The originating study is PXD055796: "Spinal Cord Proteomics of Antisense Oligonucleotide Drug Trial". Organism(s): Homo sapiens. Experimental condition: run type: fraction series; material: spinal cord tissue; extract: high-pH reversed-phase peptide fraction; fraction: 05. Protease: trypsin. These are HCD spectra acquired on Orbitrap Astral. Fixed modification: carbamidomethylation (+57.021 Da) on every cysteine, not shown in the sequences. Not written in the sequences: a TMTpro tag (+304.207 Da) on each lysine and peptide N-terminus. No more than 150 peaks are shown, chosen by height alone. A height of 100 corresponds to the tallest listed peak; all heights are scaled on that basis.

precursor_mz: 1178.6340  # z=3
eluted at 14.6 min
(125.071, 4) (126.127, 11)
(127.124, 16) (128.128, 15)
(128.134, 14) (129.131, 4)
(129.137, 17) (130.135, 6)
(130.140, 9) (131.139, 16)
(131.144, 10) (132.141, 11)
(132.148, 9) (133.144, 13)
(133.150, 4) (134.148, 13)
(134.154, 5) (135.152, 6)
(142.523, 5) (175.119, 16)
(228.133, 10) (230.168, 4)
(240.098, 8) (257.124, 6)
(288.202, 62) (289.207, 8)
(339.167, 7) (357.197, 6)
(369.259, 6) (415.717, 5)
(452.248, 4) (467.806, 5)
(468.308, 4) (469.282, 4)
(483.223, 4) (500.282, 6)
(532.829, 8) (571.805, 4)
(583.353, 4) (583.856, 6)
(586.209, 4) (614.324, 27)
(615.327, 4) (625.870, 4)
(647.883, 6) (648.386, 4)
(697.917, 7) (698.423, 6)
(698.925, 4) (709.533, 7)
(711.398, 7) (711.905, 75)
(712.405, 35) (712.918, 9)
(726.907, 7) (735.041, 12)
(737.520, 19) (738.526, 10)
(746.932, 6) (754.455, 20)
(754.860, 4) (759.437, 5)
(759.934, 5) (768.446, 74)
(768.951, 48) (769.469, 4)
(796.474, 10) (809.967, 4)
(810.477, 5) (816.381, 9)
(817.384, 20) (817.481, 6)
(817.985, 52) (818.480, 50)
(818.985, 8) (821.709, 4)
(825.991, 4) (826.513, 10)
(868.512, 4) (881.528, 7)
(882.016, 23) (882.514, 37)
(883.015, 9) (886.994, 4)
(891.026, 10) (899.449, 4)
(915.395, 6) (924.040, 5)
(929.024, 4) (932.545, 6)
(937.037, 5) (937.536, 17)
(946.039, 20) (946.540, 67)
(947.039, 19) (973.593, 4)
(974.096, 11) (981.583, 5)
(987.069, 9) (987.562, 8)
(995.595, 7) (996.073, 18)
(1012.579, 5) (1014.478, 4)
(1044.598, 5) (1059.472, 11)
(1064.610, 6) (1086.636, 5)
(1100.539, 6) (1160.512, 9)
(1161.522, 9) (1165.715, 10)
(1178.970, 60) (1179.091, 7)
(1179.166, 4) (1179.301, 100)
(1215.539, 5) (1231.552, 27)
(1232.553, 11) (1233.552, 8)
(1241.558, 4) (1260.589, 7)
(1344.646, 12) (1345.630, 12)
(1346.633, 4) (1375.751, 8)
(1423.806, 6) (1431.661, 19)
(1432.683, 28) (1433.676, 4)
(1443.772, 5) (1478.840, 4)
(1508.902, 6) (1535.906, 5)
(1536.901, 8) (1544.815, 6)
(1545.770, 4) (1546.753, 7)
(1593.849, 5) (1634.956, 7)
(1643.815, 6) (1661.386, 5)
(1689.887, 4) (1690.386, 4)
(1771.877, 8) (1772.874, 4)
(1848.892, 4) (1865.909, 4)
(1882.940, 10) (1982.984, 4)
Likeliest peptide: KPTETQELVQQVLSLATQDSDNPDLR [confident]
Molecular formula: C139[13C]14H255N37[15N]4O53; Matched intensity: 57%; Bonds covered: 18 of 25; Protein: AP-1 complex subunit beta-1 (AP1B1, Q10567); Organism: Homo sapiens; Observed mass: 3532.880 Da
Identified fragments:
ion	m/z
reporter ion	126.127
reporter ion	127.124
reporter ion	128.128
reporter ion	128.134
reporter ion	129.131
reporter ion	129.137
reporter ion	130.135
reporter ion	130.140
reporter ion	131.139
reporter ion	131.144
reporter ion	132.141
reporter ion	132.148
reporter ion	133.144
reporter ion	133.150
reporter ion	134.148
reporter ion	134.154
reporter ion	135.152
y1	175.119
VQ internal	228.133
QQ internal	257.124
y2	288.202
y2 M+1	289.207
b1^2	369.259
y4	500.282
b4^2	532.829
b5^2	583.353
y5	614.324
y5 M+1	615.327
b7^2	711.905
b7^2 M+1	712.405
b1	737.520
b1 M+1	738.526
b8-18^2	759.437
b8-17^2	759.934
b8^2	768.446
b8^2 M+1	768.951
y7	816.381
b9^2	817.985
b9^2 M+1	818.480
b9^2 M+2	818.985
b10^2	882.016
b10^2 M+1	882.514
b10^2 M+2	883.015
b11-18^2	937.037
b11-17^2	937.536
b11^2	946.039
b12-17^2	987.069
b12-17^2 M+1	987.562
y9	1059.472
b14-18^2	1086.636
y10	1160.512
y10 M+1	1161.522
b5	1165.715
y11	1231.552
y11 M+1	1232.553
y11 M+2	1233.552
y12	1344.646
y13	1431.661
b8	1535.906
b8 M+1	1536.901
b9	1634.956
y15	1643.815
y16	1771.877
y16 M+1	1772.874